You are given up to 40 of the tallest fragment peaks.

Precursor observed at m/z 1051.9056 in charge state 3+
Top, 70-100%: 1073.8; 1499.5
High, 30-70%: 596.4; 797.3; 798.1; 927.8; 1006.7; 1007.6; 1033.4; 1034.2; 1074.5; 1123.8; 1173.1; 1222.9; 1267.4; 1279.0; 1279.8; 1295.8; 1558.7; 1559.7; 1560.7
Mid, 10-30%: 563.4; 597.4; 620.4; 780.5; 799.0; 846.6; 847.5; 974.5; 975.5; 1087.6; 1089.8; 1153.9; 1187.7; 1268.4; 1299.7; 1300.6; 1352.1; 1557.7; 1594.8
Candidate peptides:
- [+229.1629]-GYLGPEQLPDCLK[+229.1629]GCDVVVIPAGVPR - strong
PTMs: a TMT 6/10/11-plex tag on the N-terminus and a TMT 6/10/11-plex tag on K13
Elemental formula: C136[13C]8H235N33[15N]2O39S2
Explained intensity: 24%
Cleavages seen: 8 of 25
Species: Homo sapiens
Observed mass: 3152.695 Da
Fragment annotation:
b20(2+): 1279.8
y6: 596.4
y10: 1006.7
b16(2+): 1074.5
b7: 974.5
b10: 1299.7
b3: 563.4
b6: 846.6
b8: 1087.6
y6 isotope: 597.4
b7 isotope: 975.5
b4: 620.4
b10 isotope: 1300.6

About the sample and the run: Taxonomy: Homo sapiens. Digestion of the proteins employed trypsin. Instrument and fragmentation method: Orbitrap Fusion Lumos, CID. Fragment m/z values are accurate only to about 0.5.